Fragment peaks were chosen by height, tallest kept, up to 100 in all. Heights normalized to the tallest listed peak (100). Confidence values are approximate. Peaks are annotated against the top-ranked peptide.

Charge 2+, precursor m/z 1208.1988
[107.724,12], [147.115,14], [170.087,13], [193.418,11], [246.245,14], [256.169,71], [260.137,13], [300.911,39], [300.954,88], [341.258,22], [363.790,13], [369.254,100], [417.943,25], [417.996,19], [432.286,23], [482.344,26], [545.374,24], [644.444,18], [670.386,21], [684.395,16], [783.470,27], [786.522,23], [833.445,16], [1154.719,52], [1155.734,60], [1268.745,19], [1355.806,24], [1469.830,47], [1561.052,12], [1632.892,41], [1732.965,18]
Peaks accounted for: 147.115 y1+; 256.169 b3+; 341.258 a4+; 369.254 b4+; 432.286 y4+; 482.344 b5+; 545.374 y5+; 644.444 y6+; 684.395 b7+; 783.470 b8+; 786.522 y8+; 1154.719 y12+; 1355.806 y14+; 1469.830 y15+; 1632.892 y16+
First choice: GVVLISDVYNSNPTAVAAVLATLK
Est. probability: 99%
Could also be: none
PTMs: none | Theoretical neutral mass: 2414.3421 Da | Backbone bonds with an ion: 13 of 23 | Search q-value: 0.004 | Precursor neutral mass: 2414.383 Da

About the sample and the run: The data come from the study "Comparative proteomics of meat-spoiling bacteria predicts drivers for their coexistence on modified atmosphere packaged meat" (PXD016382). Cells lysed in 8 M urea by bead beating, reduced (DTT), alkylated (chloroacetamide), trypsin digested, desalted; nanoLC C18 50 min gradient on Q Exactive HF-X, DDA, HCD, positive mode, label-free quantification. Sample conditions: material: bacterial cells; medium: meat simulation medium; time: exponential growth phase. Digestion protease: trypsin. Instrument: Q Exactive HF-X; fragmentation: HCD.